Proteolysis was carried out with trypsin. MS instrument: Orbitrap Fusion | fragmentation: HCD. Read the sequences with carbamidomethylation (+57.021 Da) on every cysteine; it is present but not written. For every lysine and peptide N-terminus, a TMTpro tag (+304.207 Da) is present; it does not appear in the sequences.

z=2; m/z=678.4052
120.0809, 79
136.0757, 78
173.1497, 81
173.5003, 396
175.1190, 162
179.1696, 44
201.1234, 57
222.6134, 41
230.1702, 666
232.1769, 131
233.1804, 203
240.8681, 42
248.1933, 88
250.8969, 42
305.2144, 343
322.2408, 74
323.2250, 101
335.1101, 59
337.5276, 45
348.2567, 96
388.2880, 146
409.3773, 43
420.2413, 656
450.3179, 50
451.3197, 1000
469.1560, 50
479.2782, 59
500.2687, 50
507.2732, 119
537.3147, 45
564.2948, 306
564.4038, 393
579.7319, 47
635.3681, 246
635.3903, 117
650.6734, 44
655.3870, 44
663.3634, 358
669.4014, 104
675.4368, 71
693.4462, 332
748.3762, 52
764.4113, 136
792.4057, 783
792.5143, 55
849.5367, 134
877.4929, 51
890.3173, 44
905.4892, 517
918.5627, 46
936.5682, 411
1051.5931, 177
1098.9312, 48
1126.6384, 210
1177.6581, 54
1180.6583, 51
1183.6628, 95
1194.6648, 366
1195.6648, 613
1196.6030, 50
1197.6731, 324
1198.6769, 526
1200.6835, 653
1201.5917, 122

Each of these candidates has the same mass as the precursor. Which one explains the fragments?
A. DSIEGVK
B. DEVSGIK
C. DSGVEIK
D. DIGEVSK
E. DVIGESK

Candidate C. Matched b and y ions stand at 6 for A, 6 for B, 12 for C, 4 for D and 4 for E.

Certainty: 0.99
Peak assignments: 451.3197 (y1), 792.4057 (b5), 420.2413 (b1), 905.4892 (b6), 936.5682 (y6), 564.4038 (y2), 663.3634 (b4), 305.2144 (tag ion), 693.4462 (y3), 564.2948 (b3), 635.3681 (a4), 764.4113 (a5), 849.5367 (y5), 507.2732 (b2), 669.4014 (precursor-H2O 2+), 675.4368 (y3-H2O), 479.2782 (a2), 792.5143 (y4), 877.4929 (a6), 918.5627 (y6-H2O)